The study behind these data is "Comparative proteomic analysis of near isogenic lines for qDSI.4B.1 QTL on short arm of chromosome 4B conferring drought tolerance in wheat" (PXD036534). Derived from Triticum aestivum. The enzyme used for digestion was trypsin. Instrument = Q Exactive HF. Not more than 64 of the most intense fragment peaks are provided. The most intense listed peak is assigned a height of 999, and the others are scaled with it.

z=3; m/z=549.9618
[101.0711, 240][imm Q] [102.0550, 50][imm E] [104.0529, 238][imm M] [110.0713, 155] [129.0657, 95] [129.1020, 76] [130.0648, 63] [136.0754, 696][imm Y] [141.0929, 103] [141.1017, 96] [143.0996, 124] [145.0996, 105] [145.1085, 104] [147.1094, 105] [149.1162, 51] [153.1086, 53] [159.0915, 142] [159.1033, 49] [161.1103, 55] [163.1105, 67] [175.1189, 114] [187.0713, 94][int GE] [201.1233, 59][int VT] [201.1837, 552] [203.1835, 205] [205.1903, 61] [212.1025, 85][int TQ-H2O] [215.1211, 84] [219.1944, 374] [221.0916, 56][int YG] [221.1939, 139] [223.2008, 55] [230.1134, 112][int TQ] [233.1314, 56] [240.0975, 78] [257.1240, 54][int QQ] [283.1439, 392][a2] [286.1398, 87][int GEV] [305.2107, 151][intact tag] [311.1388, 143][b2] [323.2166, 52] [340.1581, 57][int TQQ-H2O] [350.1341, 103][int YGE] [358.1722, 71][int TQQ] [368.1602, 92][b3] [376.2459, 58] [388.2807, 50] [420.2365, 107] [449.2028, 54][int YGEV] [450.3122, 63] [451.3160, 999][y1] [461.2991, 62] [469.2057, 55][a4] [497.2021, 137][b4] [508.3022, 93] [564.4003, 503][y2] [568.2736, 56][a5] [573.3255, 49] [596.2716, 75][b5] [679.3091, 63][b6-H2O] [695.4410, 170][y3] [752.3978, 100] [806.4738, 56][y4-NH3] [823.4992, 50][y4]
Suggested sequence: FYGEVTQQMLK[iTRAQ8plex] (prob. 0.99)
Modified residues: an iTRAQ 8-plex tag on K11
Calculated monoisotopic mass: 1646.8645 Da
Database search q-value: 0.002
Precursor neutral mass: 1646.864 Da
Order not fixed by the main ion series: F1-Y2, T6-Q7